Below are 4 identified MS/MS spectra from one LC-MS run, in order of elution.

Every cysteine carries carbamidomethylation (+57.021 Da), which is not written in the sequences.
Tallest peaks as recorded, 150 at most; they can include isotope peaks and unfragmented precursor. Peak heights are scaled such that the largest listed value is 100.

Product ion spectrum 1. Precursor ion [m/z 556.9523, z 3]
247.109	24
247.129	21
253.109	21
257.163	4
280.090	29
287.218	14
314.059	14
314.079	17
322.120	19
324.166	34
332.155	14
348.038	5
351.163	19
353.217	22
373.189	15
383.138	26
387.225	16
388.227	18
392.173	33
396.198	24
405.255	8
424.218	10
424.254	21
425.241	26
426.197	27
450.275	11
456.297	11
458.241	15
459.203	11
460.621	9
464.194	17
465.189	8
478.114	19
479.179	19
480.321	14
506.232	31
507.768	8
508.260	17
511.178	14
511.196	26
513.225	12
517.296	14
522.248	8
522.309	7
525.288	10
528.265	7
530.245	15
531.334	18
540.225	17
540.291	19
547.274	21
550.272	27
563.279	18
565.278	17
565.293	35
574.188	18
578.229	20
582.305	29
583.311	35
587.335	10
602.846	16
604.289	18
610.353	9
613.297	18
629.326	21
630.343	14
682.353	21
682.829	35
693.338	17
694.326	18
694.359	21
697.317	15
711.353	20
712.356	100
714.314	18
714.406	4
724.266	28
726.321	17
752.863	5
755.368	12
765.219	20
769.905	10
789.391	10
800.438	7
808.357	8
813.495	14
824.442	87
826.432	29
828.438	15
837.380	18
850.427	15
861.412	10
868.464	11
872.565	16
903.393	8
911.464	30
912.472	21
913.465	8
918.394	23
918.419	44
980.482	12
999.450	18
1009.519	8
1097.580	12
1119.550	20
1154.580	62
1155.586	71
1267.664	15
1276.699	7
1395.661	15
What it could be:
  LQCIGSVSLEGHNVR [high, 99%]
Mods: only the fixed ones | Molecular formula: C69H117N23O23S
Peak identities: y3 +NVR = 388.227; y4 +H = 525.288; y5 +G = 582.305; y6 +E = 711.353; y7 +L = 824.442; y8 +S = 911.464; y10 +SV = 1097.580; y11 +G = 1154.580; y12 +I = 1267.664; b13 = 1395.661; y2-NH3 = 257.163; y4-NH3 = 508.260; y5-NH3 = 565.278; y6-H2O = 693.338; y6-NH3 = 694.326; y10-H2O 2+ = 540.291; y8 isotope = 912.472; y11 isotope = 1155.586

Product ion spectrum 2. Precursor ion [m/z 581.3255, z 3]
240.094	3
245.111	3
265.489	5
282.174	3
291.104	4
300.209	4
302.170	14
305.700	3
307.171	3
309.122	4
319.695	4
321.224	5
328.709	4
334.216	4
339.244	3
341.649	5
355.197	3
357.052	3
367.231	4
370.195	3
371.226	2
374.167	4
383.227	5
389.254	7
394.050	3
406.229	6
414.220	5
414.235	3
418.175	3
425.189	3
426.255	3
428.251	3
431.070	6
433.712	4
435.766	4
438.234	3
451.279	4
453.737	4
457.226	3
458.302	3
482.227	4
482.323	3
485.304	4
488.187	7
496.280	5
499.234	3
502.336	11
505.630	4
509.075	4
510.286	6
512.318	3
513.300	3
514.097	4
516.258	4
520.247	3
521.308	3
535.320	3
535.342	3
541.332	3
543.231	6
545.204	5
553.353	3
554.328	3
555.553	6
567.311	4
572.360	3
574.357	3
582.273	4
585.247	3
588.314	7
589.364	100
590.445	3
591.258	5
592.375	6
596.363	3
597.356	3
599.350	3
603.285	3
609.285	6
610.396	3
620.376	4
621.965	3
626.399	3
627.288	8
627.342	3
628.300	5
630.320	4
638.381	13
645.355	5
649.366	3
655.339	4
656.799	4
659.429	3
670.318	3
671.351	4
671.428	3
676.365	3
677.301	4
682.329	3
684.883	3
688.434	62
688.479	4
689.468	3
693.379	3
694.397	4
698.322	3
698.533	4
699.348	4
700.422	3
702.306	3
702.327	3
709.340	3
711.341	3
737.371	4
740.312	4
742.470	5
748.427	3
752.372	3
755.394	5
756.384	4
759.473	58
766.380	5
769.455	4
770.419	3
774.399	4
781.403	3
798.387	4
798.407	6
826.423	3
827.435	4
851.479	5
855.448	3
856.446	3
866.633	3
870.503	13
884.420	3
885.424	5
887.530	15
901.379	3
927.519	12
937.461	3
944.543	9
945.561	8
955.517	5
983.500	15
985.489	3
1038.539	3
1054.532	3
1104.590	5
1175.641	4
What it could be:
  VEKPLACGQAVSITIR [high, 99%]
Mods: only the fixed ones | Molecular formula: C75H132N22O23S
Peak identities: y3 +TIR = 389.254; y4 +I = 502.336; y5 +S = 589.364; y6 +V = 688.434; y7 +A = 759.473; y8 +Q = 887.530; y9 +G = 944.543; y10 +C = 1104.590; y11 +A = 1175.641; y11 2+ = 588.314; y13 2+ +PL = 693.379; b6 = 638.381; b6 2+ = 319.695; b7 +C = 798.407; b8 +G = 855.448; b9 +Q = 983.500; b10 +A = 1054.532; y4-NH3 = 485.304; y8-NH3 = 870.503; y9-NH3 = 927.519; y14-H2O 2+ = 748.427; b6-H2O = 620.376; b7-NH3 = 781.403; a6 = 610.396; a7 = 770.419; internal-SIT = 302.170; internal-EKP = 355.197; internal-AVSI = 371.226; internal-PLACG = 499.234; internal-PLACGQ = 627.288; b8 isotope = 856.446

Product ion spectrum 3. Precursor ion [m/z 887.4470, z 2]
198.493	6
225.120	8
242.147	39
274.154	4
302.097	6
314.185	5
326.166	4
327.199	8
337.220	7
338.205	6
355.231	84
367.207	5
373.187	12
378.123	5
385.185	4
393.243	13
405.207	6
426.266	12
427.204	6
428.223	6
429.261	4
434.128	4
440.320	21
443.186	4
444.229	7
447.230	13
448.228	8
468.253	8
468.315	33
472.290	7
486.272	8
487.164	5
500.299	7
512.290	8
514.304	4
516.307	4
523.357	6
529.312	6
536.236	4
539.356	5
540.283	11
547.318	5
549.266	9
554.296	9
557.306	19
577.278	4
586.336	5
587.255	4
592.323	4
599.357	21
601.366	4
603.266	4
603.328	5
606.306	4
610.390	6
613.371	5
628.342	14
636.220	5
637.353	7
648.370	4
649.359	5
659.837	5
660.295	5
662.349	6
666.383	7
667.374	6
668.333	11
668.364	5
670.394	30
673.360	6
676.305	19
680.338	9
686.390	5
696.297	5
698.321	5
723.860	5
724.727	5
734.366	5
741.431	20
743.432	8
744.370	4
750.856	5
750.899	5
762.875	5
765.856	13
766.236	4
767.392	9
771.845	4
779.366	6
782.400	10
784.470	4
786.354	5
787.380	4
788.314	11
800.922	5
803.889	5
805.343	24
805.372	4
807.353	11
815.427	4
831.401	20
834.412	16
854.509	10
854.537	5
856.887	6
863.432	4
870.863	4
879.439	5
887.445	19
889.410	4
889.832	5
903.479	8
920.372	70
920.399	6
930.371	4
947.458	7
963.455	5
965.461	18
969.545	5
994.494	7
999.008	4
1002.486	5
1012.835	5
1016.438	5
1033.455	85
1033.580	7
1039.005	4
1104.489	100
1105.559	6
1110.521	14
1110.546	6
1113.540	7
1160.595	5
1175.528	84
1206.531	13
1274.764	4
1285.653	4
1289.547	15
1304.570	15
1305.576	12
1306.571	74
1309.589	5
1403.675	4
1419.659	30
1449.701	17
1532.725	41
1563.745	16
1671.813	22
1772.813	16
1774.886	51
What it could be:
  LQIIMAALDENDNWK [high, 99%]
Mods: none | Molecular formula: C78H124N20O25S
Peak identities: y3 +NWK = 447.230; y5 +ND = 676.305; y6 +E = 805.343; y7 +D = 920.372; y8 +L = 1033.455; y9 +A = 1104.489; y10 +A = 1175.528; y11 +M = 1306.571; y12 +I = 1419.659; y13 +I = 1532.725; b2 +LQ = 242.147; b3 +I = 355.231; b4 +I = 468.315; b5 +M = 599.357; b6 +A = 670.394; b7 +A = 741.431; b8 +L = 854.509; b9 +D = 969.545; y6-NH3 = 788.314; y8-NH3 = 1016.438; y11-NH3 = 1289.547; b2-NH3 = 225.120; b3-H2O = 337.220; b3-NH3 = 338.205; a4 = 440.320; precursor 2+ = 887.445; internal-QIIM = 486.272

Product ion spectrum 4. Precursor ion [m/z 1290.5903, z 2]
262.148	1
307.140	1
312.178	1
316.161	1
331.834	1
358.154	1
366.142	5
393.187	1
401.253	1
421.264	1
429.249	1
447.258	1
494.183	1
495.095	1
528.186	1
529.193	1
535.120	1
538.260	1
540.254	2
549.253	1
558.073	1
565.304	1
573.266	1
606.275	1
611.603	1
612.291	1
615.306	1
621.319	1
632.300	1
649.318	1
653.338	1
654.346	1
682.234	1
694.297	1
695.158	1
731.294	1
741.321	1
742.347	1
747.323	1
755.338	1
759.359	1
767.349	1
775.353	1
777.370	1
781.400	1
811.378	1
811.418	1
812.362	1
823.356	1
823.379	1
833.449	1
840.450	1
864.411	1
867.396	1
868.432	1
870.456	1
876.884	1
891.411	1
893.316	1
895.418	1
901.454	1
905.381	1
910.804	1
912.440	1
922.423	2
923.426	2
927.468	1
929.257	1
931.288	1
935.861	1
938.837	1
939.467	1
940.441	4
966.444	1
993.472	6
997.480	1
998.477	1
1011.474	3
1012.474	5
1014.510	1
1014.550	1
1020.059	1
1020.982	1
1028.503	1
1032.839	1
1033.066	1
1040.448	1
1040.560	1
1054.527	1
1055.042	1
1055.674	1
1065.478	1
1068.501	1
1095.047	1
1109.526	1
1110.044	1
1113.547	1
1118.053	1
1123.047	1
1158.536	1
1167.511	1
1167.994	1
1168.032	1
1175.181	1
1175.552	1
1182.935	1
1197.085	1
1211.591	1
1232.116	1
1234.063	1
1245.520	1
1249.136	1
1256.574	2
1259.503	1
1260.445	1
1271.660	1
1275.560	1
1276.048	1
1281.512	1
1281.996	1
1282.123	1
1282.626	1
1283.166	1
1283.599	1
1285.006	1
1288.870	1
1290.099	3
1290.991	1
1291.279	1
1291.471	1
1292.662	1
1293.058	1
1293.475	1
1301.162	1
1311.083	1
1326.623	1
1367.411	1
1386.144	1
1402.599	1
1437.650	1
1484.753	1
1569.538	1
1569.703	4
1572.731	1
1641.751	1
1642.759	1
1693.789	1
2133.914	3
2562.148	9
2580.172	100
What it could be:
  FVSISDQYAPTDMGAESQIFMSR [fairly high, 90%]
Mods: none | Molecular formula: C112H170N28O38S2
Peak identities: y2 +SR = 262.148; y3 +M = 393.187; y4 +F = 540.254; y5 +I = 653.338; y6 +Q = 781.400; y7 +S = 868.432; y8 +E = 997.480; y9 +A = 1068.501; y11 +MG = 1256.574; y14 +PTD = 1569.703; y19 = 2133.914; y21 2+ +SI = 1167.511; b4 = 447.258; b6 +SD = 649.318; b7 +Q = 777.370; b8 +Y = 940.441; b9 +A = 1011.474; y15-NH3 2+ = 812.362; b3-H2O = 316.161; b4-H2O = 429.249; b7-H2O = 759.359; b8-H2O = 922.423; b9-H2O = 993.472; a6 = 621.319; a8 = 912.440; precursor = 2580.172; b8-H2O isotope = 923.426

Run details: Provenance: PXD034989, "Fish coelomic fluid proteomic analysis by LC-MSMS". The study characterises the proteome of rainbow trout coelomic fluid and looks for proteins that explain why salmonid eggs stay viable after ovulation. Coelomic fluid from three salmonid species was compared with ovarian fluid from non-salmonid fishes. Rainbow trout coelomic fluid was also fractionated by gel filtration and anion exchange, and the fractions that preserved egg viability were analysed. The sample was digested using trypsin. Spectra were acquired on timsTOF Pro.